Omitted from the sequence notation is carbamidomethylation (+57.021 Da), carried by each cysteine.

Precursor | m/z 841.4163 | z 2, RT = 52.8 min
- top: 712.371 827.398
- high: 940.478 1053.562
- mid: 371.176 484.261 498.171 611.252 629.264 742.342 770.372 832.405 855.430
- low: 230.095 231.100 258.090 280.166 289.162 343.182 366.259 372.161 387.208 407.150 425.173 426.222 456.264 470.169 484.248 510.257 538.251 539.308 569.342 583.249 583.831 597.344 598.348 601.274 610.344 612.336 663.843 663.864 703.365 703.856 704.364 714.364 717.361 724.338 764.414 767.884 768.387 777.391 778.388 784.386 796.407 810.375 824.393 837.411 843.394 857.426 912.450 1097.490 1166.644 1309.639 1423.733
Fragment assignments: 230.095: internal PC-CO, 231.100: a2, 258.090: internal PC, 289.162: y2, 371.176: internal PCI, 387.208: internal CIL, 426.222: y3, 484.261: internal PCIL, 498.171: b4-H2O, 539.308: y4, 583.831: y10++, 597.344: internal PCILL, 610.344: y5, 611.252: b5-H2O, 629.264: b5, 663.843: y11++, 703.856: y12-NH3++, 704.364: y12-NH3++ 13C, 712.371: y12++, 724.338: b6-H2O, 742.342: b6, 767.884: y13-H2O++, 768.387: y13-NH3++, 770.372: y6, 810.375: y7-NH3, 827.398: y7, 832.405: precursor-H2O++, 837.411: b7-H2O, 855.430: b7, 912.450: b8, 940.478: y8, 1053.562: y9, 1166.644: y10, 1309.639: y11-NH3, 1423.733: y12
Candidate: EEPCILLGCALHNR
Confidence in the match: almost certain, 99%
Molecular formula: C70H116N22O22S2
Calculated monoisotopic mass: 1680.8076 Da
Bond coverage: 11 of 13
Residues the ladder does not order: N13-R14

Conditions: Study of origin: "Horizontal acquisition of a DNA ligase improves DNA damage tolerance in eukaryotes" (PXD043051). The sample comes from Adineta vaga. Sample conditions: material: whole animal soluble protein extract. Proteins were digested with trypsin. The instrument used was timsTOF Pro.